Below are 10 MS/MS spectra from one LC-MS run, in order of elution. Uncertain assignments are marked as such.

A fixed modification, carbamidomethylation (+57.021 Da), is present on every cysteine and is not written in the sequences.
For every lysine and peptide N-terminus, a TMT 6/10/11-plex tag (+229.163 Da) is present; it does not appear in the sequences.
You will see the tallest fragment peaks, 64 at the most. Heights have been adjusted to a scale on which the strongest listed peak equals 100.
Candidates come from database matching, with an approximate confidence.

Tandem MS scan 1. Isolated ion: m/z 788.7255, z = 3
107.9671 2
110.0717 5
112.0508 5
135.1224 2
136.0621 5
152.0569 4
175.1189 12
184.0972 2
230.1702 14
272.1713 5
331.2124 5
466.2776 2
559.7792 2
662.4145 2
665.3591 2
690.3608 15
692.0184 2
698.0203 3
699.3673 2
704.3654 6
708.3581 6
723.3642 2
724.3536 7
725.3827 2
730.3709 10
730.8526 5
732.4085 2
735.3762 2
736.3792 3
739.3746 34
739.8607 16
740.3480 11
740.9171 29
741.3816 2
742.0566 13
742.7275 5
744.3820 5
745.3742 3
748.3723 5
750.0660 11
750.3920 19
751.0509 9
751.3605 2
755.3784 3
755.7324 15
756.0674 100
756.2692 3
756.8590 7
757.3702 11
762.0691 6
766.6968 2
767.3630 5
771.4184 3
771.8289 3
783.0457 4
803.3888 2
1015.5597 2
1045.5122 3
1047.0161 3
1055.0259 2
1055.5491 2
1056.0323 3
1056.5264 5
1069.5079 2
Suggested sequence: TVSSS[Phospho]NGGESSSRSAEKR
Match probability: 5%
Could also be: TVSSSNGGESSS[Phospho]RSAEKR (confidence 5%); TVS[Phospho]SSNGGESSSRSAEKR (confidence 5%); TVSS[Phospho]SNGGESSSRSAEKR (confidence 5%); none of these (confidence 80%)
The fragments leave the site open.
Peak assignments, assuming the first:
y1: 175.1189
b1: 331.2124
b13-H3PO4 2+: 724.3536
b15-H3PO4 2+: 803.3888
precursor-H3PO4 3+: 756.0674
precursor-NH3 3+: 783.0457
whole tag: 230.1702

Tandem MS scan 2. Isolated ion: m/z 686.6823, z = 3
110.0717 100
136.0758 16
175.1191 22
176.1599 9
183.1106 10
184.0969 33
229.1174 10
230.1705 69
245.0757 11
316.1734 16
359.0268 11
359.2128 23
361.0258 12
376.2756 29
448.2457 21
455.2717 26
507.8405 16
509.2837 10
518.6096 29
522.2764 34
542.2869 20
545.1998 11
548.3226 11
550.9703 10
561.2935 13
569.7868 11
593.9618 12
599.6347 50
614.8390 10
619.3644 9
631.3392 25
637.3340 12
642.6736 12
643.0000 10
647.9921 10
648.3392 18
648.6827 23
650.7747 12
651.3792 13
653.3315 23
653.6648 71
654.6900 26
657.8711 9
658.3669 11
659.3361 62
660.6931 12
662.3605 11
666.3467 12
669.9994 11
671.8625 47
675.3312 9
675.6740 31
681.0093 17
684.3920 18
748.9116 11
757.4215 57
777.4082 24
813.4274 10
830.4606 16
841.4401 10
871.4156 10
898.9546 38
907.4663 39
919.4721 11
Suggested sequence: no peptide assigned

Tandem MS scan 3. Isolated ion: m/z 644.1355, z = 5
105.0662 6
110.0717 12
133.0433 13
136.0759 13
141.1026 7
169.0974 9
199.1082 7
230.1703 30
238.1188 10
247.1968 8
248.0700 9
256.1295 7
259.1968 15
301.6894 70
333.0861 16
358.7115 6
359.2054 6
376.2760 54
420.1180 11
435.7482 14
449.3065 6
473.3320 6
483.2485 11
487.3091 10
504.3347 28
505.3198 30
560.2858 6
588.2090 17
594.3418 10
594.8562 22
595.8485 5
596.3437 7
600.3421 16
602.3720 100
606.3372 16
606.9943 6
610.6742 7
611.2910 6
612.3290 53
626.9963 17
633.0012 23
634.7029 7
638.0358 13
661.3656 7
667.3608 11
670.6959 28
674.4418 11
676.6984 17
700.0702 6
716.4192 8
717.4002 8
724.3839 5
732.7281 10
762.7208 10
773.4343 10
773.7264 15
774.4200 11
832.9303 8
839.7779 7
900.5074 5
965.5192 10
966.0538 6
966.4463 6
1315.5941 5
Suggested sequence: GRPKPGSSQHLGSS[Phospho]LPASCGDPEK
Match probability: 25%
Could also be: GRPKPGSSQHLGS[Phospho]SLPASCGDPEK (confidence 20%); GRPKPGSSQHLGSSLPAS[Phospho]CGDPEK (confidence 20%); GRPKPGSS[Phospho]QHLGSSLPASCGDPEK (confidence 15%); none of these (confidence 20%)
The fragments leave the site open.
Peak assignments, assuming the first:
y1: 376.2760
y2: 505.3198
y3: 602.3720
y3 2+: 301.6894
y4: 717.4002
y4 2+: 359.2054
y5: 774.4200
b4 2+: 449.3065
b15 3+: 676.6984
b17 3+: 732.7281
y2-H2O: 487.3091
a1: 259.1968
internal PAS-H2O: 238.1188
internal PAS: 256.1295
internal CGD: 333.0861
internal SCGD: 420.1180
internal PASCGD: 588.2090
immonium H: 110.0717
immonium C(cam): 133.0433
whole tag: 230.1703

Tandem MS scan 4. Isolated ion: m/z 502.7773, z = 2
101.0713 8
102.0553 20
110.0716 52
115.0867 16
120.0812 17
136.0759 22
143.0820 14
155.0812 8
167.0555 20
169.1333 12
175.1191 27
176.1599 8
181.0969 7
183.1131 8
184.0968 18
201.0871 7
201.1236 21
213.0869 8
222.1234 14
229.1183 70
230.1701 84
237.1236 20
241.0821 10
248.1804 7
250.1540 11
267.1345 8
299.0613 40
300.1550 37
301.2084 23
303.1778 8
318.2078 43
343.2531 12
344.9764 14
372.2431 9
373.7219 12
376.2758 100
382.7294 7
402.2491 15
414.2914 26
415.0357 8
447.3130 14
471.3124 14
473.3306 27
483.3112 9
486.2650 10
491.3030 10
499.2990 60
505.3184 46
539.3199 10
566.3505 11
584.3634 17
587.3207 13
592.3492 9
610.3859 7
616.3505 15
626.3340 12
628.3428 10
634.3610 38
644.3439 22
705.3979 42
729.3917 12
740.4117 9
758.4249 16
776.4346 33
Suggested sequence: none found

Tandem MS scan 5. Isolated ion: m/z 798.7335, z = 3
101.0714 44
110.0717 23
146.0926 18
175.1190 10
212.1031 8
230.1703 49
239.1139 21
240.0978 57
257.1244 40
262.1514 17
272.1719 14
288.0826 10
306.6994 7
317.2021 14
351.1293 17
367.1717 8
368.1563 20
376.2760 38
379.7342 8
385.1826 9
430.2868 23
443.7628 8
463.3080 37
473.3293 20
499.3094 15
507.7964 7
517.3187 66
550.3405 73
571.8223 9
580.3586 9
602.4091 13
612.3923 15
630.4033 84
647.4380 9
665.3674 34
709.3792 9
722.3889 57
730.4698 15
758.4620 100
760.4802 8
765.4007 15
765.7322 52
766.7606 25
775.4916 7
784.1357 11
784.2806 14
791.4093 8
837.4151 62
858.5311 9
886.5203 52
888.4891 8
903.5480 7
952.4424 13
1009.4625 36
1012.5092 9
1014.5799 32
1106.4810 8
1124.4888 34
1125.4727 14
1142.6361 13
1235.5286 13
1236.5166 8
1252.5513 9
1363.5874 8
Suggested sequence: SLSLQQQQQDGDNGDSSK picked at isotope +1
Match probability: 90%
Peak assignments:
y1: 376.2760
y2: 463.3080
y3: 550.3405
y4: 665.3674
y5: 722.3889
b1: 317.2021
b2: 430.2868
b3: 517.3187
b4: 630.4033
b5: 758.4620
b6: 886.5203
b7: 1014.5799
b8: 1142.6361
y9-NH3: 1106.4810
b3-H2O: 499.3094
b4-H2O: 612.3923
a4: 602.4091
a5: 730.4698
a6: 858.5311
internal QQ: 257.1244
internal DGD: 288.0826
internal QQQ: 385.1826
immonium Q: 101.0714
whole tag: 230.1703

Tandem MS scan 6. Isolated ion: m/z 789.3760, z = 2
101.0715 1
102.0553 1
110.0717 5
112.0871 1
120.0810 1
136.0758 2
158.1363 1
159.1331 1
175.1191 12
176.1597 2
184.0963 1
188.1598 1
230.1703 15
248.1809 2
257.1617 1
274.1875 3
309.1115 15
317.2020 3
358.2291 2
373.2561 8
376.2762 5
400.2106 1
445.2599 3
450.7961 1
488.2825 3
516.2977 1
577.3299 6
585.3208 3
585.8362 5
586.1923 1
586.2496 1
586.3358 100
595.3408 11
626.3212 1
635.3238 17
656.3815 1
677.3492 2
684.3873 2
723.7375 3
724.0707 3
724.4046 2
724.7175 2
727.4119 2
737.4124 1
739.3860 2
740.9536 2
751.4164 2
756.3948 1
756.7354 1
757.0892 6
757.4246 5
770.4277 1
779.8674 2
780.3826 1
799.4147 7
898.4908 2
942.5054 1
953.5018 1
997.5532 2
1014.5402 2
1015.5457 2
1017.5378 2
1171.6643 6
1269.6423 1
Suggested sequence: none found

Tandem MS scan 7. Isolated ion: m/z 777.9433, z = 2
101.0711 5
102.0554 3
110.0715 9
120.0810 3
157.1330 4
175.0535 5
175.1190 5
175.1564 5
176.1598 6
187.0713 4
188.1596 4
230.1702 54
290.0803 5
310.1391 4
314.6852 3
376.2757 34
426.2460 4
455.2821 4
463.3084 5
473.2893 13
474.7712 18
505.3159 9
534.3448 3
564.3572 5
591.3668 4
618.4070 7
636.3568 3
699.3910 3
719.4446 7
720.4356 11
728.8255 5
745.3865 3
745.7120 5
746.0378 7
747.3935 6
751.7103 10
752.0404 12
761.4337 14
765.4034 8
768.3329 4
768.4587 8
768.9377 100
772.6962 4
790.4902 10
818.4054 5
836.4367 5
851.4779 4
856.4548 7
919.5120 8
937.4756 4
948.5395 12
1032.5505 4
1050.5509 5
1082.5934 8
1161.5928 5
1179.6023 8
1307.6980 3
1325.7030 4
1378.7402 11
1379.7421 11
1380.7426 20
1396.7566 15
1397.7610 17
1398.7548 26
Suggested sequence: unassigned

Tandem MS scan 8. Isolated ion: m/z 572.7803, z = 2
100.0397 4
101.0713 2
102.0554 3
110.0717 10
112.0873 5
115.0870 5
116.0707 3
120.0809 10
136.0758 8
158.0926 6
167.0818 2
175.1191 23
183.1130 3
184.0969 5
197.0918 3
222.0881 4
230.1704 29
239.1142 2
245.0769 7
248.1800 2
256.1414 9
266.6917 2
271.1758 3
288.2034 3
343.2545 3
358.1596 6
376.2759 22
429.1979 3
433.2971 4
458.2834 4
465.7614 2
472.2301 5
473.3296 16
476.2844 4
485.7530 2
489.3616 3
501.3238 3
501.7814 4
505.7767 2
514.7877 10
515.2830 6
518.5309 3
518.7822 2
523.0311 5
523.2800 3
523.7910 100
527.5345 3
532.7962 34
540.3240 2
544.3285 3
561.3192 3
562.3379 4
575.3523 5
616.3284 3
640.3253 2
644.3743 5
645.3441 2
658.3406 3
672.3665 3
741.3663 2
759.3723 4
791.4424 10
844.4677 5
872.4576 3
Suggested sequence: not identified

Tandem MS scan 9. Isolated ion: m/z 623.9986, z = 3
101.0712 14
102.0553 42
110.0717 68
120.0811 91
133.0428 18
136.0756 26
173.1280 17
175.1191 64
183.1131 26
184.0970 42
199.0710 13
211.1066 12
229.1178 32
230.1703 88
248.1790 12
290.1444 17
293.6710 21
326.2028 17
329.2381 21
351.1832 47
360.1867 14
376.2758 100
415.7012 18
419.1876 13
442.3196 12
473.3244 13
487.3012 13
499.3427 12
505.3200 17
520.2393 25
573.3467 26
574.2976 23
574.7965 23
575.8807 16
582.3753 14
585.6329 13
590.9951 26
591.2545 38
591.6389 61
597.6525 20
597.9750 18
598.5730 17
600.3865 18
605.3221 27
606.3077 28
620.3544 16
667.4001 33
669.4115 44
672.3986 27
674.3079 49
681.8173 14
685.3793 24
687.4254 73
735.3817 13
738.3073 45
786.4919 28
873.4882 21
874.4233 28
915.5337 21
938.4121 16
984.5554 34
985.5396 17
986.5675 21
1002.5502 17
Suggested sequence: unassigned

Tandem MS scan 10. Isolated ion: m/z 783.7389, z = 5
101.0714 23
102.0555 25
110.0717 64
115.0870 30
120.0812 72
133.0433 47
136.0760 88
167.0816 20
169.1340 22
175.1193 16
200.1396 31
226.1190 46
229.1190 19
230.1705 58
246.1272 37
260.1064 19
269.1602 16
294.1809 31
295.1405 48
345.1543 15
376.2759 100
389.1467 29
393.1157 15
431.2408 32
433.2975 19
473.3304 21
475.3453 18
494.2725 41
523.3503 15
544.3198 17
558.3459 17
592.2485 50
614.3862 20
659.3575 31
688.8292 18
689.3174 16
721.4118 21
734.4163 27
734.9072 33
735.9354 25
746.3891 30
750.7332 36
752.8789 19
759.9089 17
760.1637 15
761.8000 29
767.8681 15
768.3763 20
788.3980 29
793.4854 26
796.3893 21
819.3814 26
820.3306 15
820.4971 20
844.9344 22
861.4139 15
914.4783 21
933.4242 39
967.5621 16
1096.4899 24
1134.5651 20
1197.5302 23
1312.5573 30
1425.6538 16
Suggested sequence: unassigned

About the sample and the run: Sample origin: Mus musculus. Sample conditions: material: liver; extract: phosphopeptides (IMAC enrichment). Digested with trypsin. The instrument in this experiment was Q Exactive Plus; ions were fragmented by HCD.